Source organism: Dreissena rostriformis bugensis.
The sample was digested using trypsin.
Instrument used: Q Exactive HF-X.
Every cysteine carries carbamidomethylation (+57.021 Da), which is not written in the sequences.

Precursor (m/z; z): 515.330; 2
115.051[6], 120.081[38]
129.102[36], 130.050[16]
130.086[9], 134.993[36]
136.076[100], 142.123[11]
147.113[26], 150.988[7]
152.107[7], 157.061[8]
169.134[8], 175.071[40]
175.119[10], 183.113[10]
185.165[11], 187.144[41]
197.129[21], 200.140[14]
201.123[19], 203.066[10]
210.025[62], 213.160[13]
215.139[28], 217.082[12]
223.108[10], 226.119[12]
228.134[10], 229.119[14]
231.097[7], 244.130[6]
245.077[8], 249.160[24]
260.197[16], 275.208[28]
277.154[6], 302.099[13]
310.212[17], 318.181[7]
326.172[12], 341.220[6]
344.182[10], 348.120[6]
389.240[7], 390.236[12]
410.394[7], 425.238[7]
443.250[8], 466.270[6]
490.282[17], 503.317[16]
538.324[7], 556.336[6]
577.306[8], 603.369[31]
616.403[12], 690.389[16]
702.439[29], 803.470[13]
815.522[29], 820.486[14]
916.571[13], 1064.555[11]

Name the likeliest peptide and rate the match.
- LTLVLTEIK	confident

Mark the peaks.
y1-18 = 129.10, y1-17 = 130.09, y1 = 147.11, a2 = 187.14, b2-18 = 197.13, b2 = 215.14, y2 = 260.20, b3-18 = 310.21, int(LTE-18) = 326.17, int(LTE) = 344.18, y3 = 389.24, int(VLTE) = 443.25, y4 = 490.28, y5 = 603.37, y6 = 702.44, y7 = 815.52, y8 = 916.57